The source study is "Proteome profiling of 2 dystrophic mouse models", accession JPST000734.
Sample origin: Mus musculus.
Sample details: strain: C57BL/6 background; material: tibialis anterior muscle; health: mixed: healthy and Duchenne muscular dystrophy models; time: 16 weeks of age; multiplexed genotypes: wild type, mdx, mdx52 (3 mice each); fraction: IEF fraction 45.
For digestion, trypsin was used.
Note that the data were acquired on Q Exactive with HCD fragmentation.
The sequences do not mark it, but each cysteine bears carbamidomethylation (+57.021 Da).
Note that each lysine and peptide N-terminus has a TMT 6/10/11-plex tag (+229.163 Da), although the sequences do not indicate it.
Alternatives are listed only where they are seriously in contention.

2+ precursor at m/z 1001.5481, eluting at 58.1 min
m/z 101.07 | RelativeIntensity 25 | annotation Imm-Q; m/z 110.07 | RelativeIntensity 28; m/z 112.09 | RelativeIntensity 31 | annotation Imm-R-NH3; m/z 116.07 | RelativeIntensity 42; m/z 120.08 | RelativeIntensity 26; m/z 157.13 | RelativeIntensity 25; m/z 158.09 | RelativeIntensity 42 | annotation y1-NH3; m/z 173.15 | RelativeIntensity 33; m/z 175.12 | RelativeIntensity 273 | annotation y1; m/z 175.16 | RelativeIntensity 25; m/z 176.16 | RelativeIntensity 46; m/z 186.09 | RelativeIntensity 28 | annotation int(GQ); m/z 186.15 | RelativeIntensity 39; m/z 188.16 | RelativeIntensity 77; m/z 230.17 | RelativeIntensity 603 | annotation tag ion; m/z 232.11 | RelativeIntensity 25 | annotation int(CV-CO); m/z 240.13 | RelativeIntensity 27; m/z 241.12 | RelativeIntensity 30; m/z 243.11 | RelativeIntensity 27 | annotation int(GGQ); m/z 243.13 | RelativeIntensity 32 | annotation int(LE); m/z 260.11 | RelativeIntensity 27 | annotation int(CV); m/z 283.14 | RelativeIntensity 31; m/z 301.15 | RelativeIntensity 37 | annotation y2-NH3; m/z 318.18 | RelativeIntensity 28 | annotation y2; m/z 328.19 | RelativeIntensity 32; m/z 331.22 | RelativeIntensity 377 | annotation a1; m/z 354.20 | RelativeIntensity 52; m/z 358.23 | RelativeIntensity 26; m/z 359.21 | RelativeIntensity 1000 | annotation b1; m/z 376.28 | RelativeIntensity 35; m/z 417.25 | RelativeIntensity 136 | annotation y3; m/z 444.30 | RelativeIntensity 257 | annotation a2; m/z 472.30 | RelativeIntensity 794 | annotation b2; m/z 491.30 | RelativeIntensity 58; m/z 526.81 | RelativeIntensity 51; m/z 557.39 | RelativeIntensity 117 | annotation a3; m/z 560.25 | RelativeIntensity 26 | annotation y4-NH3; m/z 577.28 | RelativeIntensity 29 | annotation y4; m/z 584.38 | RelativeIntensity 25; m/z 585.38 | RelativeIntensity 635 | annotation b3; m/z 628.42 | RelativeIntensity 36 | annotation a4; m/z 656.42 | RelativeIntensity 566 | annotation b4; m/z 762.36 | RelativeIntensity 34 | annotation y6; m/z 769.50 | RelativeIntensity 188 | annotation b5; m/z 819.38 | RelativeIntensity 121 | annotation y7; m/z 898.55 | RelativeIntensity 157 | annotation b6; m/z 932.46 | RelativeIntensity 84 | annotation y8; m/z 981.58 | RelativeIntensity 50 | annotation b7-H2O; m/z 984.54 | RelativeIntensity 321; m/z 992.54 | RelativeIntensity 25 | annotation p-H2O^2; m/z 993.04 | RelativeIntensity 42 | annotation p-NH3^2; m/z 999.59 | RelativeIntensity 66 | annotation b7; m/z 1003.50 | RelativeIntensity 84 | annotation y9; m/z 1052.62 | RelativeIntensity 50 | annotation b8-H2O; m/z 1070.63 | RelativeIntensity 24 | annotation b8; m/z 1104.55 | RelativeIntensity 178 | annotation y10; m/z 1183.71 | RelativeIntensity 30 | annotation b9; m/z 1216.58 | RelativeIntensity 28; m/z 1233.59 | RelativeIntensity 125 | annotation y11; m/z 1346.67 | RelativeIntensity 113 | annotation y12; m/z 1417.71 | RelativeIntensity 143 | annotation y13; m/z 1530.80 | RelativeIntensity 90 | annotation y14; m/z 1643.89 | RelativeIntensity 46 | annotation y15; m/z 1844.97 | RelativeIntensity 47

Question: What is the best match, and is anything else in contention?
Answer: {"ELLALETALGGQCVE[Methyl]R": "fairly confident, 90%"}

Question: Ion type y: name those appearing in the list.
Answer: y1, y2, y3, y4, y6, y7, y8, y9, y10, y11, y12, y13, y14 and y15.

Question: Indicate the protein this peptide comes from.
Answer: Telethonin (Tcap, O70548), residues 115 to 130 (shared; other genes: 1).

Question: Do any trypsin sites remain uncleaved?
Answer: Zero.